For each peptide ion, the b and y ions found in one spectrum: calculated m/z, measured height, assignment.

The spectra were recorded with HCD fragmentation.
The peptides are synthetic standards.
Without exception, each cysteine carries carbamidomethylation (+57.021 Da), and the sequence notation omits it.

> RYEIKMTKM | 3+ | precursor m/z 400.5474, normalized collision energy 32
150.06/2600 <y1>
278.15/2199 <y2>
320.17/1999 <b2>
379.20/1400 <y3>
449.21/9999 <b3>
510.24/1500 <y4>
525.79/500 <b8++>
562.30/3100 <b4>
638.34/1200 <y5>
690.39/2600 <b5>
821.43/800 <b6>
922.48/500 <b7>

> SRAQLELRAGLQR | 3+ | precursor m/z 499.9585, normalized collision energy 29
175.12/800 <y1>
244.14/200 <b2>
407.26/9999 <y7++>
443.24/300 <b4>
471.78/100 <y8++>
473.28/300 <y4>
477.78/700 <b8++>
528.32/300 <y9++>
541.81/100 <b10++>
544.32/700 <y5>
556.32/400 <b5>
592.35/400 <y10++>
598.35/900 <b11++>
627.87/2700 <y11++>
662.38/2099 <b12++>
685.36/4199 <b6>

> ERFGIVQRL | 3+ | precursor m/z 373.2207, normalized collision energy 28
132.10/300 <y1>
245.62/100 <b4++>
258.17/700 <y4++>
286.15/1000 <b2>
288.20/800 <y2>
416.26/9999 <y3>
433.22/200 <b3>
490.24/8398 <b4>
494.81/100 <y8++>
515.33/9398 <y4>
603.32/5800 <b5>
628.41/200 <y5>
702.39/200 <b6>

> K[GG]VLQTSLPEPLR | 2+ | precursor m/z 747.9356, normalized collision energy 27
175.12/600 <y1>
342.21/3100 <b2>
385.26/1800 <y3>
455.30/2800 <b3>
514.30/300 <y4>
583.36/1300 <b4>
611.35/6298 <y5>
684.40/900 <b5>
724.44/1300 <y6>
771.44/600 <b6>
811.47/2500 <y7>
884.52/2800 <b7>
912.51/4299 <y8>
981.57/100 <b8>
1040.57/4899 <y9>
1110.62/1000 <b9>
1153.66/9999 <y10>
1252.73/800 <y11>
1320.75/200 <b11>

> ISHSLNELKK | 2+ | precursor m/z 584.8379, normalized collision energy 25
147.11/1600 <y1>
201.12/600 <b2>
275.21/700 <y2>
338.18/1500 <b3>
388.29/500 <y3>
425.21/300 <b4>
484.78/9999 <y8++>
511.79/800 <b9++>
528.30/4899 <y9++>
538.30/300 <b5>
631.38/500 <y5>
744.46/700 <y6>
781.38/600 <b7>
831.49/2700 <y7>
894.47/1800 <b8>
968.55/1000 <y8>
1022.56/1000 <b9>
1055.58/400 <y9>

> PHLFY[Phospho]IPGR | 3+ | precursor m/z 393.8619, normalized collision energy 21
165.10/1999 <y3++>
175.12/600 <y1>
221.64/100 <y4++>
232.14/500 <y2>
235.12/600 <b2>
329.19/9999 <y3>
348.20/400 <b3>
369.65/2400 <b5++>
416.69/100 <y6++>
442.28/400 <y4>
495.27/1300 <b4>
685.31/300 <y5>
738.30/7099 <b5>
851.39/800 <b6>

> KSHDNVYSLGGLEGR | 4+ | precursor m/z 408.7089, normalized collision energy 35
175.12/2300 <y1>
216.13/100 <b2>
232.14/5000 <y2>
237.64/800 <y4++>
266.15/100 <y5++>
291.64/500 <b5++>
341.17/900 <b6++>
361.18/9999 <y3>
422.70/900 <b7++>
466.22/1800 <b8++>
468.22/300 <b4>
474.27/1300 <y4>
531.29/1700 <y5>
582.26/400 <b5>
588.31/3501 <y6>
636.32/100 <b12++>
681.33/1000 <b6>
844.39/300 <b7>
931.43/600 <b8>

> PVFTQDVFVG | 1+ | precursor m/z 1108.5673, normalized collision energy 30
197.13/4199 <b2>
344.20/4499 <b3>
445.24/2600 <b4>
573.30/2500 <b5>
688.33/9999 <b6>
787.40/3200 <b7>
934.47/1800 <b8>
1033.54/200 <b9>

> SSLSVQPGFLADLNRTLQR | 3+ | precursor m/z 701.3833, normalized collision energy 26
175.07/500 <b2>
288.16/400 <b3>
375.19/700 <b4>
450.77/100 <y7++>
474.26/300 <b5>
543.80/200 <y9++>
600.35/200 <y10++>
602.31/300 <b6>
702.39/800 <y12++>
750.92/9999 <y13++>
814.95/5698 <y14++>
864.48/2800 <y15++>
908.00/5400 <y16++>
964.54/800 <y17++>

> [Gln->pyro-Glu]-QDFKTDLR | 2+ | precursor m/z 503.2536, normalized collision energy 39
175.12/1400 <y1>
227.07/200 <b2>
288.20/9999 <y2>
316.69/400 <y5++>
390.22/300 <y6++>
403.23/1000 <y3>
504.28/3300 <y4>
603.28/200 <b5>
632.37/1000 <y5>
718.30/400 <b6>
779.44/100 <y6>

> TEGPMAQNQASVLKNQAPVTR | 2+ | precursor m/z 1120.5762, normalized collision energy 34
175.12/3501 <y1>
276.17/1100 <y2>
288.12/1700 <b3>
472.29/9999 <y4>
543.32/5097 <y5>
587.25/1899 <b6>
671.38/3200 <y6>
785.43/7797 <y7>
862.97/2099 <y16++>
913.52/6899 <y8>
977.02/1300 <y18++>
1005.53/3999 <y19++>
1026.61/7299 <y9>
1125.67/3000 <y10>
1212.71/7402 <y11>
1283.74/7499 <y12>
1411.80/2600 <y13>
1525.84/7099 <y14>
1653.90/2800 <y15>
1724.94/1899 <y16>

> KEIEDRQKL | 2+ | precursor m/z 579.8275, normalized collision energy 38
258.14/1400 <b2>
544.36/1600 <y4>
659.38/2400 <y5>
771.40/1500 <b6>
788.43/6201 <y6>
899.46/2400 <b7>
901.51/9999 <y7>
1030.55/7499 <y8>